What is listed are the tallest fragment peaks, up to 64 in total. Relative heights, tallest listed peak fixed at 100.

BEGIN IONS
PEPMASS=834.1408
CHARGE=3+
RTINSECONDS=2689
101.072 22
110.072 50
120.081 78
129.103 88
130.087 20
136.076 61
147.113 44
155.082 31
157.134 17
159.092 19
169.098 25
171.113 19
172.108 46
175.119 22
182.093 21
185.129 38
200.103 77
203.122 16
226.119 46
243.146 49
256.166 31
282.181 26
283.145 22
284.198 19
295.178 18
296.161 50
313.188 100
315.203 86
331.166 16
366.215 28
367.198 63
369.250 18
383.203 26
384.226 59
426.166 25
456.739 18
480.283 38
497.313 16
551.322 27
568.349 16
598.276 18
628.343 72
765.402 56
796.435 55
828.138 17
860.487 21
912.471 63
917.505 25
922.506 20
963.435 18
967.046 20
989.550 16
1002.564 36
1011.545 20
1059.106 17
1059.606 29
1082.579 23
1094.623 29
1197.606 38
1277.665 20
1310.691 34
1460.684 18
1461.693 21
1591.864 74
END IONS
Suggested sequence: QALALAVNKPAIIDAVFHGAGQPAK (99%)
Monoisotopic mass: 2499.3962 Da; Precursor error: +1.8 ppm; Cleavages seen: 17 of 24; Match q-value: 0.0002; Order taken from the database: Q1-A2, P10-I12, G19-Q22, P23-A24
Peaks accounted for: 313.188 b3, 129.103 y1-H2O, 315.203 y3, 120.081 imm. F, 200.103 b2, 1591.864 y16, 628.343 y7, 912.471 y9, 367.198 b4-NH3, 384.226 b4, 765.402 y8, 796.435 y16^2, 296.161 b3-NH3, 110.072 imm. H, 243.146 internal-NK, 226.119 internal-QP, 172.108 a2, 147.113 y1, 1197.606 y12, 185.129 internal-AL, 480.283 b5-NH3, 1002.564 y20^2, 1310.691 y13, 256.166 internal-ALA, 1059.606 y21^2 M+1, 1094.623 y22^2, 366.215 b4-H2O, 551.322 b6-NH3, 282.181 internal-PAI, 383.203 y8^2, 169.098 internal-PA, 917.505 y18^2, 1082.579 y11, 101.072 a1, 182.093 b2-H2O, 860.487 y17^2, 1011.545 y10, 130.087 y1-NH3, 967.046 y19^2, 284.198 internal-LAV, 171.113 internal-AV, 295.178 b3-H2O, 456.739 y9^2, 369.250 internal-ALAL, 1059.106 y21^2, 157.134 internal-AL-CO, 828.138 p-H2O^3, 497.313 b5, 568.349 b6

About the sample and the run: Proteolytic enzyme: trypsin. The data come from Q Exactive.